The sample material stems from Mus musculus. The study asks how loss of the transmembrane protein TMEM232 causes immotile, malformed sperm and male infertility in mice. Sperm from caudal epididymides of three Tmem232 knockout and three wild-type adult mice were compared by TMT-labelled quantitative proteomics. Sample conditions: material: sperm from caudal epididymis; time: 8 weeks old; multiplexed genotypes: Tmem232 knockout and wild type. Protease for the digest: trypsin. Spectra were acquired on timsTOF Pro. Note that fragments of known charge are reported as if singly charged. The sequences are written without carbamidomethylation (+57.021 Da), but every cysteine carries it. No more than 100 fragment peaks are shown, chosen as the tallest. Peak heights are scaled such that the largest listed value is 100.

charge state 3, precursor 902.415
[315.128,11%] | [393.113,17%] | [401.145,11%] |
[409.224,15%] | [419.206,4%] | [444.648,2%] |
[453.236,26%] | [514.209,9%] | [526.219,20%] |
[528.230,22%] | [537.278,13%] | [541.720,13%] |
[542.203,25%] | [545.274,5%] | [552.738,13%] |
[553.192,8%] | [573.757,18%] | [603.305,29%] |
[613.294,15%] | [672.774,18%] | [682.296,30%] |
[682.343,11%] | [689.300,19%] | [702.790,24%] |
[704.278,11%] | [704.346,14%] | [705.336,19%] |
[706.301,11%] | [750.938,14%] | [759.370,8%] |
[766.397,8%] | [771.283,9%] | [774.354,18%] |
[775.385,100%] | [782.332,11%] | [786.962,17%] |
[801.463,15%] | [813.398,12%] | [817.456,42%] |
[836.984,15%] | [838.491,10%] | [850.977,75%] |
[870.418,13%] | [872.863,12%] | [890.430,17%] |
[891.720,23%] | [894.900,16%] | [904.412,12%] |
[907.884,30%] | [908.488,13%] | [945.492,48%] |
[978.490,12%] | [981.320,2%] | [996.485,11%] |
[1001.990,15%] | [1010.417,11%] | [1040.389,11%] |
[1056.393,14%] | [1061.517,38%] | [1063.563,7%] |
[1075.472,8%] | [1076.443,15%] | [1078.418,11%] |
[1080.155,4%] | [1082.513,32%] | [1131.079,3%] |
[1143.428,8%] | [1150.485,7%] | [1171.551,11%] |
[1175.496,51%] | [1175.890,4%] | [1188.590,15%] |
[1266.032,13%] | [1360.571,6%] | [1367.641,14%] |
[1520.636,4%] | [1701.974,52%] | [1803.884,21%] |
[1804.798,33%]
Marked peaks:
* 775.39 = y7
* 1175.50 = b9
* 945.49 = y9
* 1082.51 = y20++
* 907.88 = b16-NH3++
* 603.31 = y5
* 542.20 = b4
* 702.79 = b11++
* 1188.59 = y12
* 409.22 = y3
* 1076.44 = b8
* 704.35 = y6
* 1171.55 = y12-NH3
* 315.13 = int(GADA)
* 514.21 = a4
Assignment: FSCFYHYAVDNLGADAVATGHYAR (90%)
Monoisotopic mass: 2704.2129 Da | Intensity explained: 31% | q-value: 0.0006 | Source protein: Mitochondrial tRNA-specific 2-thiouridylase 1 (Trmu, Q9DAT5) | Protein's organism: Mus musculus | Measured neutral mass: 2704.223 Da